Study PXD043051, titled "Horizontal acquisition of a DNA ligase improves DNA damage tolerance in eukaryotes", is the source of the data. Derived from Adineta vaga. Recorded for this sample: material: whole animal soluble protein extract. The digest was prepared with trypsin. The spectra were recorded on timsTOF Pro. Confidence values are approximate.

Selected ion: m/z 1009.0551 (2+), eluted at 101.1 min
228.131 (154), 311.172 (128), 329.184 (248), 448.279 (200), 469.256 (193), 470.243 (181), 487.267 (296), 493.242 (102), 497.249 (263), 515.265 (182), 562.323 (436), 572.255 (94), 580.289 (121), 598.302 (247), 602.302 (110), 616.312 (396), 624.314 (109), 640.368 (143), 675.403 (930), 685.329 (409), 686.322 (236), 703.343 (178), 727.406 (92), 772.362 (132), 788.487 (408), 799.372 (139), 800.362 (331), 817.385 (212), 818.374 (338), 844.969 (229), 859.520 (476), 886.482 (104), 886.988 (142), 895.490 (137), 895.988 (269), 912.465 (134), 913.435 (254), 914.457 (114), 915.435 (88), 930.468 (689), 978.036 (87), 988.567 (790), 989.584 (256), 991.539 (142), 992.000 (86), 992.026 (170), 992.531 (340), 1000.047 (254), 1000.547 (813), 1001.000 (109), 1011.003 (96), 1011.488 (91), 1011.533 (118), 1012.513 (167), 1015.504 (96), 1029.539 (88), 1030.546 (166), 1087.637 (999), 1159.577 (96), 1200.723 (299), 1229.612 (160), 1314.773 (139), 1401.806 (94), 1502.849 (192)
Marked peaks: y_4 448.279; y_5 +N 562.323; y_6 +L 675.403; y_7 +I 788.487; y_8 +A 859.520; y_9 +E 988.567; y_10 +V 1087.637; y_11 +I 1200.723; y_12 +N 1314.773; y_13 +S 1401.806; y_14 +T 1502.849; y_15(2+) +W 844.969; y_16(2+) +T 895.490; b_2 +IN 228.131; b_3 +T 329.184; b_4 +W 515.265; b_5 +T 616.312; b_6 +S 703.343; b_7 +N 817.385; b_8 +I 930.468; b_9 +V 1029.539; b_11 +EA 1229.612; y_16-H2O(2+) 886.482; y_16-NH3(2+) 886.988; b_3-H2O 311.172; b_4-H2O 497.249; b_5-H2O 598.302; b_6-H2O 685.329; b_6-NH3 686.322; b_7-H2O 799.372; b_7-NH3 800.362; b_8-H2O 912.465; b_8-NH3 913.435; b_9-H2O 1011.533; b_9-NH3 1012.513; a_4 487.267; precursor-H2O(2+) 1000.047; precursor-NH3(2+) 1000.547; y_16(2+)+i 895.988
Putative peptide: INTWTSNIVEAILNSLTK
Certainty: confident, 99%
Other candidates: -
Elemental formula: C90H149N23O29; Error: +3.2 ppm; Explained intensity: 77%; Neutral mass: 2016.096 Da; Stretches of unproven order: I1-N2, S15-K18